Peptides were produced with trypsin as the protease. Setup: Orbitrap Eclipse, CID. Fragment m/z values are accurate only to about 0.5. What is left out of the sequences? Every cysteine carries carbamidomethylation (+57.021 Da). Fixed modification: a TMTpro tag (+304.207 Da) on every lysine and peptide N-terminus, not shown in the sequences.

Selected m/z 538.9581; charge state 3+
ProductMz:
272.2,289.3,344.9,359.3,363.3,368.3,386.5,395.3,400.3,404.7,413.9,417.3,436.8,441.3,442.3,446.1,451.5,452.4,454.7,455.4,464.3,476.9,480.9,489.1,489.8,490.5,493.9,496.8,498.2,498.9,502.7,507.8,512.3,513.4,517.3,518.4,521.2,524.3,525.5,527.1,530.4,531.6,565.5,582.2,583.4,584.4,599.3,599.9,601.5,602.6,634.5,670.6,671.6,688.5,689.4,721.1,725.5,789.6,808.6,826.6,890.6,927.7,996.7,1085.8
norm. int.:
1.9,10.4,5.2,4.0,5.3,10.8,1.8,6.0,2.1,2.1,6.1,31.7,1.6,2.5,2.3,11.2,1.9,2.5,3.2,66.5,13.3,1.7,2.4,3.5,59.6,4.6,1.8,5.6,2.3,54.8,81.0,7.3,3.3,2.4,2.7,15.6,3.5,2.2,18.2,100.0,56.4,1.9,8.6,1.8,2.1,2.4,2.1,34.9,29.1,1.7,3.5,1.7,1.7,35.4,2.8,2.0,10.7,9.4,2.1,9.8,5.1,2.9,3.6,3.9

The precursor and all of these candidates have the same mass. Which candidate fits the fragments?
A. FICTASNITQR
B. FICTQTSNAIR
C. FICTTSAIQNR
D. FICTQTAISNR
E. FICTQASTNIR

Answer: C

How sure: 99%
Annotated peaks: 455.4 -> b_5-H2O^2, 530.4 -> y_4, 498.9 -> b_6-H2O^2, 688.5 -> y_6, 599.9 -> b_8^2, 417.3 -> y_3, 601.5 -> y_5, 464.3 -> b_5^2, 446.1 -> y_8^2, 725.5 -> b_3, 289.3 -> y_2, 826.6 -> b_4, 789.6 -> y_7, 565.5 -> b_2, 395.3 -> y_7^2, 344.9 -> y_6^2, 890.6 -> y_8, 1085.8 -> b_7, 927.7 -> b_5, 689.4 -> y_6 iso1, 452.4 -> b_1, 584.4 -> y_5-NH3, 400.3 -> y_3-NH3, 808.6 -> b_4-H2O, 721.1 -> b_10^2, 531.6 -> y_4 iso1, 602.6 -> y_5 iso1